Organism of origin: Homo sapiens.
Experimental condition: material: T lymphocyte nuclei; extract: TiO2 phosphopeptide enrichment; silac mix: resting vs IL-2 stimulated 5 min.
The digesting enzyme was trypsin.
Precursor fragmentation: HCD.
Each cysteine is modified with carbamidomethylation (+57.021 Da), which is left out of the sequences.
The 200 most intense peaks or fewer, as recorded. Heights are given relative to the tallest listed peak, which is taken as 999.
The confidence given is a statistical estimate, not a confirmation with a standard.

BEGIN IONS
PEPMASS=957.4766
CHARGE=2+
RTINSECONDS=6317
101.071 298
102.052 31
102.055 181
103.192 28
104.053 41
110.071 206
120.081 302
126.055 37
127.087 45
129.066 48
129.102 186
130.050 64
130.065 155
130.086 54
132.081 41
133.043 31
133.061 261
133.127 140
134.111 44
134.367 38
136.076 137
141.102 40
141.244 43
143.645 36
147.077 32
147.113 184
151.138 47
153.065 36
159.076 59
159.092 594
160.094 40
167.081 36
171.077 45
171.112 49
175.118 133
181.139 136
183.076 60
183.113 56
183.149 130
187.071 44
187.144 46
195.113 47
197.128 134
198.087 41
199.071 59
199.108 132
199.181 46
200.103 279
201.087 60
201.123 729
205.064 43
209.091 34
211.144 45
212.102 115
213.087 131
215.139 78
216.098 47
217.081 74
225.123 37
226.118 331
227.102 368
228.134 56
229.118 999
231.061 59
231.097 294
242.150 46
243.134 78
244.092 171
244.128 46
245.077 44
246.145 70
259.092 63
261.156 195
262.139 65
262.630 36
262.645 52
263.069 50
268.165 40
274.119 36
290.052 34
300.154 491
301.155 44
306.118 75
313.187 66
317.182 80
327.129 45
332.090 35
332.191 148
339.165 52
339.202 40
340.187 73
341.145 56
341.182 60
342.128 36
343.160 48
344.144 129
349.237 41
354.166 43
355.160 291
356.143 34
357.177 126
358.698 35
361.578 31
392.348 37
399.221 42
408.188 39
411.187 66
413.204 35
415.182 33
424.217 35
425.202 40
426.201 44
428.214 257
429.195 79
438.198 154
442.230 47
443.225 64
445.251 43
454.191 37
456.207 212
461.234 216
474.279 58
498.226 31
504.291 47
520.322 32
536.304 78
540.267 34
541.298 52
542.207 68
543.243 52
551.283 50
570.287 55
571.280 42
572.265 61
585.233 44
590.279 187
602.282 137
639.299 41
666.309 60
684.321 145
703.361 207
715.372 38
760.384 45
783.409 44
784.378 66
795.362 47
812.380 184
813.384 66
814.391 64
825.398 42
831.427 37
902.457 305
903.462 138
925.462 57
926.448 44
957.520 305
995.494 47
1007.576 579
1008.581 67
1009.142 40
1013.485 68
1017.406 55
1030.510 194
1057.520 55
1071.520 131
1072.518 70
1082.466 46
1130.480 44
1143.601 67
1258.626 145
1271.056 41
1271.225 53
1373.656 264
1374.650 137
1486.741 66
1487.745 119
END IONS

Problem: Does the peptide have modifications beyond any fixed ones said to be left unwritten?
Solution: Yes, deamidation on N6.

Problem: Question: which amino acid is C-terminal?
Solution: Lysine, symbol K.

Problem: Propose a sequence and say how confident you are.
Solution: DLAQIN(+0.98)DLQAQLEEANK, probability 0.99

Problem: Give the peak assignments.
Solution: 229.118 b_2 | 201.123 a_2 | 300.154 b_3 | 902.457 y_8 | 101.071 Q immonium | 1373.656 y_12 | 428.214 b_4 | 461.234 y_4 | 703.361 y_6 | 261.156 y_2 | 1030.510 y_9 | 590.279 y_5 | 129.102 y_1-H2O | 147.113 y_1 | 102.055 E immonium | 332.191 y_3 | 1258.626 y_11 | 903.462 y_8 iso1 | 1374.650 y_12 iso1 | 344.144 int(IN(+0.98)D) | 357.177 int(QIN(+0.98)) | 1013.485 y_9-NH3 | 1143.601 y_10 | 313.187 int(LAQ) | 411.187 b_4-NH3 | 1486.741 y_13 | 443.225 y_4-H2O | 572.265 y_5-H2O | 130.086 y_1-NH3 | 541.298 b_5 | 442.230 int(AQLE) | 244.128 y_2-NH3 | 301.155 b_3 iso1 | 639.299 b_6-NH3 | 831.427 y_7

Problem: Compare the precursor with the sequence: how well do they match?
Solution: By calculation the m/z is 957.4762, which means an error of +0.4 ppm.

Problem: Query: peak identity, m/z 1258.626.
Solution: The m/z 1258.626 peak is y_11, meaning the last 11 residues (DLQAQLEEANK), charge 1+.

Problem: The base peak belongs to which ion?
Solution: The ion observed at m/z 229.118 is b_2. It represents the first 2 residues (DL), charge 1+.

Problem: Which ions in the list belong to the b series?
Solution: b2, b3, b4 and b5.